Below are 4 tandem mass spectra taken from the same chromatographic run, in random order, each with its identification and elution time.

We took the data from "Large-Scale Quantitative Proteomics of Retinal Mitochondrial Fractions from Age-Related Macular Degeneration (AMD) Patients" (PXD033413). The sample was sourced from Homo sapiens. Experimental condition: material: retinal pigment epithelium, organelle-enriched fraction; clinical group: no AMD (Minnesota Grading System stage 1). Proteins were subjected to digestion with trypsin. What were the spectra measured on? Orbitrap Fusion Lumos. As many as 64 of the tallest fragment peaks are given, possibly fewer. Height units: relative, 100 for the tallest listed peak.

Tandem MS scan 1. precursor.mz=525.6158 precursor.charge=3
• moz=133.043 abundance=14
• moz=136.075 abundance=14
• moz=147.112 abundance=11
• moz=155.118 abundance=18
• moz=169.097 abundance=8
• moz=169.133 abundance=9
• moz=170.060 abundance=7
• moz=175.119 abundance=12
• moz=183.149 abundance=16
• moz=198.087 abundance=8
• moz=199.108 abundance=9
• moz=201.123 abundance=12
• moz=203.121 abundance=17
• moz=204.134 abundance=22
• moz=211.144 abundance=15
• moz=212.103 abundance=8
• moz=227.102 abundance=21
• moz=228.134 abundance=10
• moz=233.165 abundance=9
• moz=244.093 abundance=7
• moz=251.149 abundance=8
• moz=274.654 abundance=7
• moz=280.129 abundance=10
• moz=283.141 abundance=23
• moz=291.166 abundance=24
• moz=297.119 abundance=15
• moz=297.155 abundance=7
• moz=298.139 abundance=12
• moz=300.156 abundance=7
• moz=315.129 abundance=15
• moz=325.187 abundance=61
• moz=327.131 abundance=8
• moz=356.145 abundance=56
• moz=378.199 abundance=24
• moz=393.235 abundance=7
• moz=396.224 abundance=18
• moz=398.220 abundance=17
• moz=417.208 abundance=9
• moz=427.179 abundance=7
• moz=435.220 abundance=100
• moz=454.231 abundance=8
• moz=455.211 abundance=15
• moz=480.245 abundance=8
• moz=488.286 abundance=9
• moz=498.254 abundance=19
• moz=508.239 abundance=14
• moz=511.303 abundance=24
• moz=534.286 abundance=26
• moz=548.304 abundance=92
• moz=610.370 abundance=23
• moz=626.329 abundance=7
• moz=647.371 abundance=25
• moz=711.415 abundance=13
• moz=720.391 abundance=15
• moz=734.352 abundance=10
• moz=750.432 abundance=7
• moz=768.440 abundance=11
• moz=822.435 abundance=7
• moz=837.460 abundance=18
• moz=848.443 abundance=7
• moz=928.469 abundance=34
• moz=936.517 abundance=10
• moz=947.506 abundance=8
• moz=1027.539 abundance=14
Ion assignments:
m/z 147.11: y1
m/z 204.13: y2
m/z 291.17: y3
m/z 378.20: y4
m/z 435.22: y5
m/z 548.30: y6
m/z 274.65: y6^2+
m/z 647.37: y7
m/z 398.22: b3
m/z 511.30: b4
m/z 610.37: b5
m/z 711.42: b6
m/z 768.44: b7
m/z 928.47: b8
m/z 1027.54: b9
m/z 417.21: y5-H2O
m/z 750.43: b7-H2O
m/z 233.17: a2
m/z 201.12: internal VT
m/z 251.15: internal IH
m/z 133.04: Imm-C(cam)
Best match: FIHLVTGC[Carbamidomethyl]VLGSSGK
Chance of being right: 99%
Also possible: none in contention
Retention time: 70.5 min

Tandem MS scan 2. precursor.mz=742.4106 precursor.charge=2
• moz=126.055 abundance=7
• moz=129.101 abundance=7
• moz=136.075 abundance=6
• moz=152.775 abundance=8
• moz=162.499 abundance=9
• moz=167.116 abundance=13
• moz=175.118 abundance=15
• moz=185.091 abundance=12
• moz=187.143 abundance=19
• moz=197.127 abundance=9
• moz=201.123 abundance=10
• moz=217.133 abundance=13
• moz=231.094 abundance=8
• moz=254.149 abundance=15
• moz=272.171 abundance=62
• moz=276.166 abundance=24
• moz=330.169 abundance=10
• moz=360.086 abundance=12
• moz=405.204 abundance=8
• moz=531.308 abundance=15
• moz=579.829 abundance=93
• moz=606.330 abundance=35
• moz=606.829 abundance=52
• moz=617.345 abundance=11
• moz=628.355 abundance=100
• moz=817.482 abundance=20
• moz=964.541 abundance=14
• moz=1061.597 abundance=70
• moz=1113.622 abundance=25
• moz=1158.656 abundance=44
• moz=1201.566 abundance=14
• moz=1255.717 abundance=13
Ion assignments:
m/z 175.12: y1
m/z 276.17: y2
m/z 405.20: y3
m/z 817.48: y7
m/z 964.54: y8
m/z 1061.60: y9
m/z 531.31: y9^2+
m/z 1158.66: y10
m/z 579.83: y10^2+
m/z 1255.72: y11
m/z 628.36: y11^2+
m/z 201.12: a2
Best match: LDPPPFSLIVETR
Chance of being right: 99%
Also possible: none in contention
Retention time: 128.1 min

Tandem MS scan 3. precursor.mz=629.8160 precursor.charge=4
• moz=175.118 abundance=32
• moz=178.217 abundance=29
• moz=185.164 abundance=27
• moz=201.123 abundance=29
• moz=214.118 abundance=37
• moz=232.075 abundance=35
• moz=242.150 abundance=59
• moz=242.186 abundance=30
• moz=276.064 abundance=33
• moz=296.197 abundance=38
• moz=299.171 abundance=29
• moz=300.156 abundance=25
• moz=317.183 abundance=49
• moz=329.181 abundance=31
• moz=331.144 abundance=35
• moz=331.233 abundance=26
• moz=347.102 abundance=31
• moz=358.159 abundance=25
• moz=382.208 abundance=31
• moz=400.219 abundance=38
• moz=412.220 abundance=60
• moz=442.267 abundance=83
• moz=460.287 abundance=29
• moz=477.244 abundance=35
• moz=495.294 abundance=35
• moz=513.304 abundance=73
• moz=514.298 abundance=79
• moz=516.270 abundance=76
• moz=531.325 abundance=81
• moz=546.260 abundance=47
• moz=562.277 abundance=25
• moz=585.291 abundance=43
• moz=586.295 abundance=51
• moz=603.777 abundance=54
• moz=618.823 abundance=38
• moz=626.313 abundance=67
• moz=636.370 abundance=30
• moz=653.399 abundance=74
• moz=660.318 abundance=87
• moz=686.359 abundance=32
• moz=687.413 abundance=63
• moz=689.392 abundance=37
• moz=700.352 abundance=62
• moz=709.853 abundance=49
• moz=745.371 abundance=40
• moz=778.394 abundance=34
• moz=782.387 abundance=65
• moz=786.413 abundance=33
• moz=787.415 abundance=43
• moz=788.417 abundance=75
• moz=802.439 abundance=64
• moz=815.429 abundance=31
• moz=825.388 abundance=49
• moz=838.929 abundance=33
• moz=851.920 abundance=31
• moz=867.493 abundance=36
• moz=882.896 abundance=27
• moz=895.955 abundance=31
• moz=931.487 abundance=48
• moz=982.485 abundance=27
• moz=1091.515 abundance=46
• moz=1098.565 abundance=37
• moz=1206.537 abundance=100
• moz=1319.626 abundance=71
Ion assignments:
m/z 460.29: y4
m/z 531.33: y5
m/z 687.41: y7
m/z 802.44: y8
m/z 931.49: y9
m/z 1091.52: y10
m/z 546.26: y10^2+
m/z 1206.54: y11
m/z 603.78: y11^2+
m/z 1319.63: y12
m/z 660.32: y12^2+
m/z 709.85: y13^2+
m/z 745.37: y14^2+
m/z 825.39: y15^2+
m/z 882.90: y16^2+
m/z 242.19: b2
m/z 653.40: b6
m/z 867.49: b8
m/z 1098.57: b10
m/z 514.30: y5-NH3
m/z 636.37: b6-NH3
m/z 242.15: internal VAA
m/z 299.17: internal GVAA
m/z 331.14: internal C[Carbamidomethyl]AV
m/z 347.10: internal DC[Carbamidomethyl]A
m/z 412.22: internal PSLN
m/z 626.31: internal PSLNVD
Best match: KIPSLNVDC[Carbamidomethyl]AVLDC[Carbamidomethyl]EDGVAANKK
Chance of being right: 99%
Also possible: none in contention
Retention time: 69.6 min

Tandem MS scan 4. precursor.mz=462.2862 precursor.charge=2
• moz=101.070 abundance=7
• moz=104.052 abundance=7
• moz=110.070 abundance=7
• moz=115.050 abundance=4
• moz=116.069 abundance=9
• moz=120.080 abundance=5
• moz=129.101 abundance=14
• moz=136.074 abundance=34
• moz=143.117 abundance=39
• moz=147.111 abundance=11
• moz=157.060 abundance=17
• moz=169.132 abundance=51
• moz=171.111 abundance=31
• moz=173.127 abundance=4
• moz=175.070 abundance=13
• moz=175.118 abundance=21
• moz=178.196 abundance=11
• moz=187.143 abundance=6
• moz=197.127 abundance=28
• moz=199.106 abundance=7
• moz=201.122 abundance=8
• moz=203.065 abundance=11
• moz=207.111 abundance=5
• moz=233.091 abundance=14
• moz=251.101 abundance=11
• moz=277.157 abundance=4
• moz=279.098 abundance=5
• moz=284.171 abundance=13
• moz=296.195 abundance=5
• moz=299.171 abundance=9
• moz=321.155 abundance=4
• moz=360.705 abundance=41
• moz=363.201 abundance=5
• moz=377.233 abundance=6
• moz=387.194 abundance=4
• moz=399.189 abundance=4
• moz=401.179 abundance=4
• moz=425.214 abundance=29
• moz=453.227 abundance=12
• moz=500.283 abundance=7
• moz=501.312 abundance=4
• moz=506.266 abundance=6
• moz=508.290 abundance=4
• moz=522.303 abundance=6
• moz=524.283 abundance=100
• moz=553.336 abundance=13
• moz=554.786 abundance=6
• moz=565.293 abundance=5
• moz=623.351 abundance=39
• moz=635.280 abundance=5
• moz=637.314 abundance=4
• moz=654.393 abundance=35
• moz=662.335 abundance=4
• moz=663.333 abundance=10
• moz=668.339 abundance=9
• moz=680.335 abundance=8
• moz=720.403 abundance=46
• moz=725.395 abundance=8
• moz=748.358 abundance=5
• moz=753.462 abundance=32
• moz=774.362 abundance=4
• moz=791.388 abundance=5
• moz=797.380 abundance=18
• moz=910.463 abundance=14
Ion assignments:
m/z 147.11: y1
m/z 284.17: y2
m/z 553.34: y5
m/z 654.39: y6
m/z 753.46: y7
m/z 377.23: y7^2+
m/z 171.11: b2
m/z 129.10: y1-H2O
m/z 143.12: a2
m/z 110.07: Imm-H
Best match: AVVTGLVHK
Chance of being right: 99%
Also possible: none in contention
Looks chimeric with: SDPVVSYR (2+, m/z 461.73): y1 175.12, b2 203.07, y3 425.21, y4 524.28, y5 623.35, y6 720.40
Retention time: 29.8 min